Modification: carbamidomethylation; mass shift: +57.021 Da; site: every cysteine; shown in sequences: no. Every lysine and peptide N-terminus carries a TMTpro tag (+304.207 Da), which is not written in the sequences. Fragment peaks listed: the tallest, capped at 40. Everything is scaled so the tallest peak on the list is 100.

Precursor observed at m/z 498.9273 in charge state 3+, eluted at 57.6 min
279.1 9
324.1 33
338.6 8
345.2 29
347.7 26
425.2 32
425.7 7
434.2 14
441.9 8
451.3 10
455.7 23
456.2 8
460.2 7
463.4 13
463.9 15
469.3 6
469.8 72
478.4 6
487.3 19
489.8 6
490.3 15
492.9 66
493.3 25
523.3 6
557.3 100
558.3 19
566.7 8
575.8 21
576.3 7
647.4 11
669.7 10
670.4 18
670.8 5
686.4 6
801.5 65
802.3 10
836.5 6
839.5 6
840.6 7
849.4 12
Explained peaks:
y5++	279.1
y3	345.2
y6++	347.7
y4	460.2
b5++	469.8
prec-H2O+++	492.9
y5	557.3
y5 13C	558.3
b7++	575.8
b3	686.4
b4	801.5
b4 13C	802.3
Top hit: YFADHPDIGR
Chance of being right: 99%
PTMs: only the fixed ones | Molecular formula: C62[13C]7H100N16[15N]2O19 | Calculated mass: 1493.7588 Da | Precursor error: +0.9 ppm | Cleavages seen: 5 of 9 | Protein match: Ferritin-like domain-containing protein (KY5_1501c, A0A291Q489) | Protein positions: 139-148 | Organism: Streptomyces formicae | Measured neutral mass: 1493.760 Da | Residues whose order the peaks leave open: Y1-A3, I8-R10

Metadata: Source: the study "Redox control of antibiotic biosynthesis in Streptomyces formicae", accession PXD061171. The sample was sourced from Streptomyces formicae. Sample conditions: material: whole-cell biomass; medium: SFM agar; time: 5 days growth. Peptides were produced with trypsin as the protease. How were the spectra acquired? On Orbitrap Eclipse, using CID. Low-resolution MS/MS; allow 0.5 m/z on fragment masses.